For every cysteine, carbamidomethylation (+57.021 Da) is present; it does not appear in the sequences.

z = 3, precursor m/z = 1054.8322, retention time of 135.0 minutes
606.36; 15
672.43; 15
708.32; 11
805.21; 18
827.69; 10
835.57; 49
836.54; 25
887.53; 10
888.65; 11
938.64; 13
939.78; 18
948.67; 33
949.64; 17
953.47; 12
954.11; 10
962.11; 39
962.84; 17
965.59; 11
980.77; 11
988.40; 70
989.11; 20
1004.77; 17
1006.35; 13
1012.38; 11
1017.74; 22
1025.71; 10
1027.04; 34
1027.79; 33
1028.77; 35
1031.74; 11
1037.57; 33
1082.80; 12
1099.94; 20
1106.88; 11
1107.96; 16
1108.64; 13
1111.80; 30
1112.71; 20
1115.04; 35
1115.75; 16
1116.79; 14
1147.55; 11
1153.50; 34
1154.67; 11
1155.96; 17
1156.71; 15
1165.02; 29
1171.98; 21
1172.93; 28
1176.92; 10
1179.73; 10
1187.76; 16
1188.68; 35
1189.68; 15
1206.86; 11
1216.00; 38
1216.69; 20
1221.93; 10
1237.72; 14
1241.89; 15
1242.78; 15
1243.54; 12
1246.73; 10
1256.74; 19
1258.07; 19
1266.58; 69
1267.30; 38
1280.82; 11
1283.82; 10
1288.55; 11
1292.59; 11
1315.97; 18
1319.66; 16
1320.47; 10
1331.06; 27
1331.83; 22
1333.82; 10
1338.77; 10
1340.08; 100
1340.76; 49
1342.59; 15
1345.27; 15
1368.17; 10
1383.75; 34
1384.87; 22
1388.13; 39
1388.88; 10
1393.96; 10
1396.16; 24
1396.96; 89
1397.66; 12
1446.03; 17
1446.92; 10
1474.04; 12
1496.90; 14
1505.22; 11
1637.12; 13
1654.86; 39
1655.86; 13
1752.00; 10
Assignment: GNTVLFTSDSR(+10)PTMSGNFEYIYNEMLR(+10)
How sure: high, 99%
Modifications: a heavy SILAC label on R11 and a heavy SILAC label on R27 | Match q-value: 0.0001 | From protein: Uncharacterized protein (NWMN_0191, A0A0H3K6H8) | Position in protein: 210-236 | Organism: Staphylococcus aureus | Observed mass: 3161.475 Da | Residues whose order the peaks leave open: G1-T3, V4-L5, F6-T7, S8-R11, T13-N17, N23-R27
Interpreted peaks:
  672.43 y5
  835.57 y6
  836.54 y6 isotope
  888.65 b17²⁺
  939.78 y15²⁺
  948.67 y7
  949.64 y7 isotope
  962.11 b18²⁺
  988.40 y16²⁺
  1111.80 y8
  1112.71 y8 isotope
  1165.02 b21²⁺
  1188.68 b11
  1189.68 b11 isotope
  1216.00 y20²⁺
  1340.08 y22²⁺
  1446.03 y24²⁺

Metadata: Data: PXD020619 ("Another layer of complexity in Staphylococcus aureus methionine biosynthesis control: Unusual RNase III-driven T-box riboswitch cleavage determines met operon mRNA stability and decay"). Species of origin: Staphylococcus aureus subsp. aureus str. Newman. Proteins were proteolysed with trypsin. Ions fragmented via CID. Fragment masses are of low resolution, good to about 0.5 m/z.